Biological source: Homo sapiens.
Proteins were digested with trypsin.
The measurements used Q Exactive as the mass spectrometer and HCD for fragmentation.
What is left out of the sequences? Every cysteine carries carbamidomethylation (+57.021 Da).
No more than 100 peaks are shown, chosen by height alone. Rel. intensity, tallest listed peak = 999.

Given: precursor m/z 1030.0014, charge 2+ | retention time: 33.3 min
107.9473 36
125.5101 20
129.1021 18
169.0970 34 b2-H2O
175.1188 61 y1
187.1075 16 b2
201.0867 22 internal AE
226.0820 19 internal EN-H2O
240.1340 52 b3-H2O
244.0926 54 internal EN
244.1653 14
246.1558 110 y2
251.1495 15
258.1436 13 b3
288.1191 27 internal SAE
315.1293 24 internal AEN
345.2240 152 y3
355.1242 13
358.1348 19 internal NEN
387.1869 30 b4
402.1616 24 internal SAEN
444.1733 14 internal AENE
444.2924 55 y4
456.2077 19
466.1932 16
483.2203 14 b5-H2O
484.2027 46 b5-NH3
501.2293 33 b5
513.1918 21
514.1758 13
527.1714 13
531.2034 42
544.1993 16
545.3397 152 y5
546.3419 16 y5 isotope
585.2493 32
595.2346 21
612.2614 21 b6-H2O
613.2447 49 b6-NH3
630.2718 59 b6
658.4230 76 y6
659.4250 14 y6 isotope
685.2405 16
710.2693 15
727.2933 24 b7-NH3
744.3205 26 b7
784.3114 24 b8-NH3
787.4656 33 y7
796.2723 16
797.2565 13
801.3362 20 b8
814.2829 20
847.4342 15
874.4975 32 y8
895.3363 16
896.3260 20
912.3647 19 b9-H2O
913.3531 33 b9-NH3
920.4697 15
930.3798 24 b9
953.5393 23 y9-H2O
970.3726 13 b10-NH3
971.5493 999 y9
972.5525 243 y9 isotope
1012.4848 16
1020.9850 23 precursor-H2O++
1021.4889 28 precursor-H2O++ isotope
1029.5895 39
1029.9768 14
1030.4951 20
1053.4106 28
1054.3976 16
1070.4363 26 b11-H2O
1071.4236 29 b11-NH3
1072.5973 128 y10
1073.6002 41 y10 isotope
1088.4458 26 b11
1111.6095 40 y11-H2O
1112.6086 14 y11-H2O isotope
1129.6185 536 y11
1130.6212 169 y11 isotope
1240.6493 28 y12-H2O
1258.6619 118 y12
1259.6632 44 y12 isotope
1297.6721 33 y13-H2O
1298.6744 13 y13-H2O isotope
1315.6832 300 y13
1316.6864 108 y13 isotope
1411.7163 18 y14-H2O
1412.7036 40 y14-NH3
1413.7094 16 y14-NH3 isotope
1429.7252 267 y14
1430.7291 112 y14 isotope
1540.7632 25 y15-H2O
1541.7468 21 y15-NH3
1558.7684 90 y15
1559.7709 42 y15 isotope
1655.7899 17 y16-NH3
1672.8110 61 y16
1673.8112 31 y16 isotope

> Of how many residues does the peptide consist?
Residue count: 20.

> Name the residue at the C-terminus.
That is arginine (R).

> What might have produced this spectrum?
VSAENENGEGTPSEITVVAR 99%